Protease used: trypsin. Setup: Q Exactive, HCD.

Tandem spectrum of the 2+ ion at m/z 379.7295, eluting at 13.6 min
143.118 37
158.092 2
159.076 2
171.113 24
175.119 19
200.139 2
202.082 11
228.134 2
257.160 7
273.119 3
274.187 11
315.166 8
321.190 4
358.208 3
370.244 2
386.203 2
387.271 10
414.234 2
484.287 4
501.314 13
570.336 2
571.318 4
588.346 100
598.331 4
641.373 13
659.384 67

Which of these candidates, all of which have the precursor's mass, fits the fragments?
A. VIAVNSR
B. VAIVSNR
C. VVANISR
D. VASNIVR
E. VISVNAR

Option D. Matched b and y ions per candidate: 2 for A, 4 for B, 2 for C, 7 for D and 2 for E.

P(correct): 99%
Ions assigned: 175.12: y1+; 274.19: y2+; 387.27: y3+; 501.31: y4+; 588.35: y5+; 659.38: y6+; 171.11: b2+; 158.09: y1-NH3+; 257.16: y2-NH3+; 370.24: y3-NH3+; 484.29: y4-NH3+; 570.34: y5-H2O+; 571.32: y5-NH3+; 641.37: y6-H2O+; 321.19: y6-H2O++; 143.12: a2+; 159.08: AS internal; 200.14: NI-CO internal; 202.08: SN internal; 228.13: NI internal; 273.12: ASN internal; 315.17: SNI internal; 386.20: ASNI internal; 414.23: SNIV internal